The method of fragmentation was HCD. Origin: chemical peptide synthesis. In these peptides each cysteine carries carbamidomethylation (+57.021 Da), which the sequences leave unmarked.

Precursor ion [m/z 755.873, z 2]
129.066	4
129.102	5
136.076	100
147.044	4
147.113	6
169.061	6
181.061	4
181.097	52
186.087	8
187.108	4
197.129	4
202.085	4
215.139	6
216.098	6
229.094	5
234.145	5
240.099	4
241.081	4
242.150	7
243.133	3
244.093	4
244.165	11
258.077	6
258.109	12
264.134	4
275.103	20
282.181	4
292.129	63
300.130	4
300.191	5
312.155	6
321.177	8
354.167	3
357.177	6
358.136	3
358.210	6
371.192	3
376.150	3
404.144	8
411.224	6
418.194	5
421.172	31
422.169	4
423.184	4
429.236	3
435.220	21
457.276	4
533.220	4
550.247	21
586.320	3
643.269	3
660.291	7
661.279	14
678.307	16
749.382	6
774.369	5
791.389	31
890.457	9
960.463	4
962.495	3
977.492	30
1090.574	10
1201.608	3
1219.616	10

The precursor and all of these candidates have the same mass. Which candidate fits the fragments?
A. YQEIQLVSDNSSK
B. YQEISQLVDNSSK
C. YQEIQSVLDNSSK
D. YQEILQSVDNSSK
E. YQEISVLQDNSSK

Answer: E
b and y ions matched: 10 for A, 11 for B, 10 for C, 10 for D and 13 for E.

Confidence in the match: very strong, 99%
What each peak is: 136.08: imm. Y, 292.13: b2, 791.39: y7, 421.17: b3, 977.49: y9, 550.25: y5, 435.22: y4, 275.10: b2-NH3, 678.31: y6, 661.28: y6-NH3, 258.11: int. QE, 1219.62: y11, 1090.57: y10, 890.46: y8, 404.14: b3-NH3, 321.18: y3, 242.15: int. LQ, 660.29: y6-H2O, 216.10: int. QD-CO, 147.11: y1, 357.18: int. LQD, 215.14: int. EI-CO, 234.15: y2, 129.10: y1-H2O, 774.37: y7-NH3, 300.19: int. ISV, 418.19: y4-NH3, 187.11: int. SV, 264.13: a2, 240.10: int. QE-H2O, 533.22: y5-NH3, 282.18: int. ISV-H2O, 244.09: int. QD, 960.46: y9-NH3, 243.13: int. EI, 1201.61: y11-H2O, 358.14: int. QDN, 371.19: int. QEI, 429.24: int. EISV